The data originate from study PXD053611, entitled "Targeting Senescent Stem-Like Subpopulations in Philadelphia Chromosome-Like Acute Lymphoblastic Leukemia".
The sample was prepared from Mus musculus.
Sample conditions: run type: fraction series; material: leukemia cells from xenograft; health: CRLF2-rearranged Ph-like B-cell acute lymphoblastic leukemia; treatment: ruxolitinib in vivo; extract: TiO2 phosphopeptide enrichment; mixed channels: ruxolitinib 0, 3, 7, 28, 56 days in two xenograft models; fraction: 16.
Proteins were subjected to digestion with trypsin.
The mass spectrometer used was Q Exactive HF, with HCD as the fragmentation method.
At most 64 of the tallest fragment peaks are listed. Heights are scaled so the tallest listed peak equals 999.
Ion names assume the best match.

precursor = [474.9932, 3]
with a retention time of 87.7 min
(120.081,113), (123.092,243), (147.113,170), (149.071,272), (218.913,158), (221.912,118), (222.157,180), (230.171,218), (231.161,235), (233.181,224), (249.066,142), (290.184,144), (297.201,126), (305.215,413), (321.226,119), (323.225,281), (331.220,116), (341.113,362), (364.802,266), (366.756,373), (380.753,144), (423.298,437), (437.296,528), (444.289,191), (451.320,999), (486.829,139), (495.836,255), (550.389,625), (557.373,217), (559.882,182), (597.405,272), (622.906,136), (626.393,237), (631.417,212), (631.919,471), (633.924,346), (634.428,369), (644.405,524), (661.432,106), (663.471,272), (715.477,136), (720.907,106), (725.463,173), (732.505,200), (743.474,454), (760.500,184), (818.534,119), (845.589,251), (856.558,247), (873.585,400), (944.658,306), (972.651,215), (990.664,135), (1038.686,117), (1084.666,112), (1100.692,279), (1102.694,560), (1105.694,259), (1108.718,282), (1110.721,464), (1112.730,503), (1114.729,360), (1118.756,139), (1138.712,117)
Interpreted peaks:
451.320 → y1
550.389 → y2
663.471 → y3
231.161 → b1++
661.432 → b3
331.220 → b3++
760.500 → b4
380.753 → b4++
873.585 → b5
437.296 → b5++
972.651 → b6
486.829 → b6++
644.405 → b3-NH3
743.474 → b4-NH3
856.558 → b5-NH3
732.505 → a4
845.589 → a5
944.658 → a6
305.215 → cleaved tag
Rank 1: [TMTpro]-RSLVIVK[TMTpro] (good); [TMTpro]-RSLVLVK[TMTpro] (speculative)
The I/L forms fit the peaks equally well.
Modified residues: a TMTpro tag on the N-terminus and a TMTpro tag on K7
Precursor mass error: -0.1 ppm
Matched intensity: 37%